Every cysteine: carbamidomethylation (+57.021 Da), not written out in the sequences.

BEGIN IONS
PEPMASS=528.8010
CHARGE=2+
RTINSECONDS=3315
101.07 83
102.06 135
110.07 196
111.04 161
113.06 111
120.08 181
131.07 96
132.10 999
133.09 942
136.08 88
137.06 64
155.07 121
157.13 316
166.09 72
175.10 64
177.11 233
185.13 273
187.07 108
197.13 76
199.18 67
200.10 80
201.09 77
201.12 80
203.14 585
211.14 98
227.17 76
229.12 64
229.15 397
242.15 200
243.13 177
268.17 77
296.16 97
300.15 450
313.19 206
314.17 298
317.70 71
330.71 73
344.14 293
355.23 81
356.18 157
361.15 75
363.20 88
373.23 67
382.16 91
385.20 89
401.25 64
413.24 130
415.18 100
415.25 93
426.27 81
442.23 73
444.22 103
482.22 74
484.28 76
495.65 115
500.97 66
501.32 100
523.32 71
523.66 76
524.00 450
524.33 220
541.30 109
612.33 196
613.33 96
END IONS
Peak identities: 101.07 Imm-Q | 102.06 Imm-E | 132.10 y1 | 185.13 y2-18 | 187.07 b2 | 203.14 y2 | 300.15 b3 | 313.19 internal-LQA | 314.17 y3-18 | 355.23 internal-ILQ | 413.24 b4 | 426.27 internal-ILQA | 442.23 internal-QALE | 541.30 b5 | 612.33 b6
Sequence: ADILQALEAI
Confidence: 0.99
Calculated mass: 1055.5863 Da; Precursor mass error: +1.1 ppm; Backbone bonds with an ion: 7 of 9; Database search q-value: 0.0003; Stretches of unproven order: A1-D2, L7-E8

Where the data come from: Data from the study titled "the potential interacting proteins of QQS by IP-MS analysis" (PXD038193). In terms of species, the sample is from Arabidopsis thaliana. Sample details: material: anthers; time: flower stage 12-15; genotype: QQS overexpression (35S:QQS-Flag); extract: anti-FLAG immunoprecipitation. The protease here was trypsin. Note that the data were acquired on LTQ with HCD fragmentation.